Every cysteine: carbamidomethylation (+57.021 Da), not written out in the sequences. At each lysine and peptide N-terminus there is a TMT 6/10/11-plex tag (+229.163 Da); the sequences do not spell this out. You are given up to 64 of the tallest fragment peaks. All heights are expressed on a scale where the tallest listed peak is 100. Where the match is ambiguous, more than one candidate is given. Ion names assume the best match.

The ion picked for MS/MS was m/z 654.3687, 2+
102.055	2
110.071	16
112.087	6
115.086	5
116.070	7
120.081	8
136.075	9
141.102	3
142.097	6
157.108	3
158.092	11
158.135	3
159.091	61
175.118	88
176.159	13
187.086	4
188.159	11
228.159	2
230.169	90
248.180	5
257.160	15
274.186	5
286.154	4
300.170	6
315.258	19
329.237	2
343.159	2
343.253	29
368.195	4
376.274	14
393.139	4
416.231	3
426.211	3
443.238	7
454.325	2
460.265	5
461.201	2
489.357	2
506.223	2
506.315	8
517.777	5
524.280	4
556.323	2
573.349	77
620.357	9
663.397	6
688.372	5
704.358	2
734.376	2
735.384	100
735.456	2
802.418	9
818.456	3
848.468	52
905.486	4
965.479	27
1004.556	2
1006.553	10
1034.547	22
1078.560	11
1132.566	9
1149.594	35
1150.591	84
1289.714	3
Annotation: 175.12 y1+ +R; 274.19 y2+ +V; 460.27 y3+ +W; 573.35 y4+ +L; 688.37 y5+ +D; 802.42 y6+ +N; 965.48 y7+ +Y; 343.25 b1+ +L; 506.32 b2+ +Y; 620.36 b3+ +N; 735.38 b4+ +D; 848.47 b5+ +L; 1034.55 b6+ +W; 157.11 y1-H2O+; 158.09 y1-NH3+; 257.16 y2-NH3+; 443.24 y3-NH3+; 556.32 y4-NH3+; 315.26 a1+; 1006.55 a6+; 286.15 internal WV; 300.17 internal LW; 343.16 internal NDL; 393.14 internal YND; 506.22 internal YNDL; 112.09 imm. R-NH3; 136.08 imm. Y; 159.09 imm. W; 230.17 tag ion
Candidate peptides: {"LYNDLWVR": "high"}
Mods: only the fixed ones
Formula: C59[13C]4H95N14[15N]O15
Calculated mass: 1306.7237 Da
Precursor error: -0.6 ppm
Share of listed intensity explained: 70%
Backbone bonds with an ion: 7 of 7
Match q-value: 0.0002
Species: Nematostella vectensis
Order not shown by the fragments: none

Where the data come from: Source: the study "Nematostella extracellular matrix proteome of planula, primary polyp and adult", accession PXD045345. Sample source (organism): Nematostella vectensis. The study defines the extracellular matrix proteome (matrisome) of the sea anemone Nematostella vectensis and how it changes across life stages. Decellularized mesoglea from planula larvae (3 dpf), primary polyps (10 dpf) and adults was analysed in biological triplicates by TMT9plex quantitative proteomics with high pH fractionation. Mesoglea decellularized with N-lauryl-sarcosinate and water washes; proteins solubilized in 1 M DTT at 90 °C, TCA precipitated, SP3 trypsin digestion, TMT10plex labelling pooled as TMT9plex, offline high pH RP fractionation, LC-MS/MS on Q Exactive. Recorded for this sample: material: decellularized mesoglea (extracellular matrix). Peptides were generated by digestion with trypsin. Run on Q Exactive.